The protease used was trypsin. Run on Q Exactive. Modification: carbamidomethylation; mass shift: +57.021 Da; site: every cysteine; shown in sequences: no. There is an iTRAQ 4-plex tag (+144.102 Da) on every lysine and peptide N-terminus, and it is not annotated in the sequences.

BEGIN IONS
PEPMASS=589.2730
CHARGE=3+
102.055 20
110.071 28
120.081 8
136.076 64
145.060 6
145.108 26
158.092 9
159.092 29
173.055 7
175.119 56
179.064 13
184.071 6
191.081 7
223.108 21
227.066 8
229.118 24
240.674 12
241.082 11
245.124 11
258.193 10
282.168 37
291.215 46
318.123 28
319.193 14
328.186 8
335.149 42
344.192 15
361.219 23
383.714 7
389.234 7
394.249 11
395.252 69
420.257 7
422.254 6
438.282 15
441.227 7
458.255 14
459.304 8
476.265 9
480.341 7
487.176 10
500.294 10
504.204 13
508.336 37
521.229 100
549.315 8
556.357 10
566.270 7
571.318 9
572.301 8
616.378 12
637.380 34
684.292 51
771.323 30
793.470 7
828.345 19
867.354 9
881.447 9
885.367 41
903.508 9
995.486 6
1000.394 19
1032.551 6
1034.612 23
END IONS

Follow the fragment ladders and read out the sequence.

The neutral mass of the precursor (m/z 589.2730, 3+) is 1764.797 Da.

The y series is read from the C-terminus and starts from water plus a proton (19.018):
y1 175.119: +156.101 = R
y2 335.149: +160.030 = C(+57.02)
y3 521.229: +186.080 = W
y4 684.292: +163.063 = Y
y5 771.323: +87.031 = S
y6 828.345: +57.022 = G
y7 885.367: +57.022 = G
y8 1000.394: +115.027 = D
Remaining mass between the last y ion and MH+: 765.41 = a gap (residues unknown)

b series read N-terminus first; origin at a proton (1.007):
b1 282.168: +281.161 = H with the terminal +144.10
b2 395.252: +113.084 = L/I
b3 508.336: +113.084 = L/I
b4 637.380: +129.044 = E
b6 881.447: +244.067 = a gap that fits D + E (order open)
b? 995.486: +114.039 = a mass that would fit N, or G + G

From b 637.380, y 1000.394 and the neutral mass: 129.04 = E

The peptide in the match is HLLEEDGGSYWCR, at 1764.801 Da by calculation. Telling L from I takes more than these masses.

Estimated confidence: 99%
Identified fragments:
521.23: y3
395.25: b2
136.08: immonium Y
175.12: y1
684.29: y4
335.15: y2
885.37: y7
282.17: b1
508.34: b3
637.38: b4
771.32: y5
159.09: immonium W
110.07: immonium H
318.12: y2-NH3
145.11: tag ion
102.06: immonium E
1000.39: y8
828.35: y6
319.19: b4++
504.20: y3-NH3
867.35: y7-H2O
881.45: b6
158.09: y1-NH3
173.06: internal DG
441.23: b6++
383.71: b5++
480.34: a3
145.06: internal GS
995.49: b8